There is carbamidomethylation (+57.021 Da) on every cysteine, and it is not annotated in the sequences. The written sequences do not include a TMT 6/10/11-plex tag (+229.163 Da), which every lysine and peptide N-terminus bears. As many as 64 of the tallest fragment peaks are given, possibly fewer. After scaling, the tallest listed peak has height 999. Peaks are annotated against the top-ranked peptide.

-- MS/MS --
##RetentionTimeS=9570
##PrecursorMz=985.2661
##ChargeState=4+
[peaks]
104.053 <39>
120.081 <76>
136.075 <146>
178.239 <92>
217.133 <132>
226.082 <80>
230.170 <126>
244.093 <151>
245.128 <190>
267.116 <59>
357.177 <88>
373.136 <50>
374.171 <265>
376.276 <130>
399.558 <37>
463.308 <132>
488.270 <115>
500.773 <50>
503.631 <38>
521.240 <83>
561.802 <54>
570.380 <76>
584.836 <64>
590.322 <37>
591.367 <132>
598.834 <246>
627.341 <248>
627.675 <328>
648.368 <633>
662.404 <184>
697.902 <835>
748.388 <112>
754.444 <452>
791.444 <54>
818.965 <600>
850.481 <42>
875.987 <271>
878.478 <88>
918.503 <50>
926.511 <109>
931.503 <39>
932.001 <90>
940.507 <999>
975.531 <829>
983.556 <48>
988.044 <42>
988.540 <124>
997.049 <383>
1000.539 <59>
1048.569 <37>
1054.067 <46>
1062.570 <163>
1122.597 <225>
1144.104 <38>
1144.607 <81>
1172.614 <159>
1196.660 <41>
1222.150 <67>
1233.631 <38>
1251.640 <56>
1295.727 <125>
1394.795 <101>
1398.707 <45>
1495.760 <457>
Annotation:
376.276 y1+ +K
463.308 y2+ +S
591.367 y3+ +Q
662.404 y4+ +A
791.444 y5+ +E
878.478 y6+ +S
975.531 y7+ +P
488.270 y7++
1122.597 y8+ +F
561.802 y8++
1251.640 y9+ +E
1398.707 y10+ +F
1495.760 y11+ +P
748.388 y11++
1000.539 b7+
500.773 b7++
1196.660 b9+ +PV
598.834 b9++
1295.727 b10+ +V
648.368 b10++
1394.795 b11+ +V
697.902 b11++
754.444 b12++ +L
818.965 b13++ +E
875.987 b14++ +N
940.507 b15++ +E
997.049 b16++ +L
1062.570 b17++ +M
1144.104 b18++ +Y
1172.614 b19++ +G
1222.150 b20++ +V
1233.631 y9-H2O+
590.322 b9-NH3++
931.503 b15-H2O++
932.001 b15-NH3++
988.044 b16-H2O++
988.540 b16-NH3++
217.133 int. PF-CO
226.082 int. EN-H2O
244.093 int. EN
245.128 int. PF
357.177 int. LEN
373.136 int. ENE
374.171 int. ELM
521.240 int. PFEF
104.053 imm. M
120.081 imm. F
136.075 imm. Y
230.170 tag ion
1144.607 b18++ isotope
Peptide call: SAIRDNNPVVVLENELMYGVPFEFPSEAQSK
Estimated confidence: confident, 99%
Molecular formula: C171[13C]8H279N41[15N]2O54S
Monoisotopic mass: 3937.0337 Da
Bonds covered: 23 of 30
Species: Felis catus
Measured neutral mass: 3937.035 Da
Residues whose order the peaks leave open: S1-N7, P8-V9

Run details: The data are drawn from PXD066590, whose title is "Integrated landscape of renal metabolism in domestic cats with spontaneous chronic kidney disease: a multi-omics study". The sample originates from Felis catus. Sample conditions: material: kidney medulla. Peptides were produced with trypsin as the protease. The measurements were made on Orbitrap Fusion Lumos.